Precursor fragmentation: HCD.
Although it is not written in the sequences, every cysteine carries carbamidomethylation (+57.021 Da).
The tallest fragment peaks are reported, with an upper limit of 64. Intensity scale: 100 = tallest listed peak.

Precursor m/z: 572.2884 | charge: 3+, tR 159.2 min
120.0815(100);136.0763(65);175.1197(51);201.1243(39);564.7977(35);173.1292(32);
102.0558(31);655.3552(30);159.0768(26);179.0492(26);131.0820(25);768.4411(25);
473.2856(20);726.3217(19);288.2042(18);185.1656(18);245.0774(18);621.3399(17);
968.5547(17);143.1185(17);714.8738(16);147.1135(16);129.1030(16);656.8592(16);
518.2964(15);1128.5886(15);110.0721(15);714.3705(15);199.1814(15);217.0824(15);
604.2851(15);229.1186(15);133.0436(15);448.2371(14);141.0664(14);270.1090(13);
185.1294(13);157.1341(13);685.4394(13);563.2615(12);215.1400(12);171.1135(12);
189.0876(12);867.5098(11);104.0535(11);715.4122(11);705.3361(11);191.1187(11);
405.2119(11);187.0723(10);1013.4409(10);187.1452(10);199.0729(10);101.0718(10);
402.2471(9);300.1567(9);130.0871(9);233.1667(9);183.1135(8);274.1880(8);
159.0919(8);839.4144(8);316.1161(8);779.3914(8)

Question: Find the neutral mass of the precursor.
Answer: 1713.843 Da, the result of (m/z minus 1.00728) times 3.

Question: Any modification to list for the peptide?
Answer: The answer is no.

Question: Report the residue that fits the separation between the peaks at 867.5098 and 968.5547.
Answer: The match is threonine (T): gap 101.0449, residue mass 101.0477.

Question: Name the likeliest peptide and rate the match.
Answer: ASEDALCTVLHLTER (confident, 99%)

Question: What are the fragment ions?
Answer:
175.1197 y1
405.2119 y3
518.2964 y4
655.3552 y5
768.4411 y6
867.5098 y7
968.5547 y8
1128.5886 y9
564.7977 y9^2+
621.3399 y10^2+
656.8592 y11^2+
714.3705 y12^2+
159.0768 b2
141.0664 b2-H2O
270.1090 b3-H2O
131.0820 a2
300.1567 int DAL
316.1161 int EDA
102.0558 imm. E
110.0721 imm. H
133.0436 imm. C(cam)
714.8738 y12^2+ iso1

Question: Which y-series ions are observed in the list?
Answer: y1, y3, y4, y5, y6, y7, y8, y9, y10, y11 and y12.

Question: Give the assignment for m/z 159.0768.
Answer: The annotation at m/z 159.0768 is b2, which stands for the first 2 residues (AS), charge 1+.